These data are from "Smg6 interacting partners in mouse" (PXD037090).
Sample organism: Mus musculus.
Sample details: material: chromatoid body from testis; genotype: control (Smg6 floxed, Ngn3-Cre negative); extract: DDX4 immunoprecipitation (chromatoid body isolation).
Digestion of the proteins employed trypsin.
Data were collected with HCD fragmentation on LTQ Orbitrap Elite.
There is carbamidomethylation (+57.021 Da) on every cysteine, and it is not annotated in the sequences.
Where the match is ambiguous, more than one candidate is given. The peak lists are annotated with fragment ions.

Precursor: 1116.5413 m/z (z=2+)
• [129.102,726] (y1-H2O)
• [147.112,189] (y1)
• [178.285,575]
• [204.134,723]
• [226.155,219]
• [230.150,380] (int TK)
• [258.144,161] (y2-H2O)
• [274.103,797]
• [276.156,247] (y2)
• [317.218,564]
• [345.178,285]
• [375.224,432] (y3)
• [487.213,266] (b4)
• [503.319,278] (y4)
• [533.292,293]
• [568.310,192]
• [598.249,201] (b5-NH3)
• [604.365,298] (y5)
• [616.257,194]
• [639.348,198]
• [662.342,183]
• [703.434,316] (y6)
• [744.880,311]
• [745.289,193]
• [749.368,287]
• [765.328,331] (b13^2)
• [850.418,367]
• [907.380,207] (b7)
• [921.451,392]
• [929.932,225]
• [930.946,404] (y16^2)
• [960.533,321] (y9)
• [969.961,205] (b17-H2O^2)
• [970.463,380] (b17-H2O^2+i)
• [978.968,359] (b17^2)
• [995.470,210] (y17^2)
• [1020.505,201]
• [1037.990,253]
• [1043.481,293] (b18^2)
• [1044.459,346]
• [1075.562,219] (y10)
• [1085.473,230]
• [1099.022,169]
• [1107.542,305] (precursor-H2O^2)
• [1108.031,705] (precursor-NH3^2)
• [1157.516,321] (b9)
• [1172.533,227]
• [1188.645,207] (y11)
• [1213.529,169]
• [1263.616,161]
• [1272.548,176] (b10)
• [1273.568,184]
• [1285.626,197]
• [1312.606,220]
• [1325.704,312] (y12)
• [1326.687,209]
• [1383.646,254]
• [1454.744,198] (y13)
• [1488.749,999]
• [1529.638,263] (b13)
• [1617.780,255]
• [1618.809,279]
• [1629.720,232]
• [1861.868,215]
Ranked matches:
- NKEDQYEHLDAADVTKVEK	near certain, 99%
Modified residues: none
Precursor mass error: -1.1 ppm
Intensity explained: 45%
Backbone bonds with an ion: 14 of 18
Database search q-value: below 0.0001
Source protein: Heat shock 70 kDa protein 4 (Hspa4, Q61316)
Position in protein: 719-737
Observed mass: 2231.068 Da
Likely also present: SADVGGEEPKDQVATSESELGK [z=2] - 204.134 [y2], 274.103 [b3], 317.218 [y3], 533.292 [y5], 616.257 [b7], 749.368 [y7], 850.418 [y8], 921.451 [y9], 1085.473 [b11], 1213.529 [b12], 1312.606 [b13], 1488.749 [y14]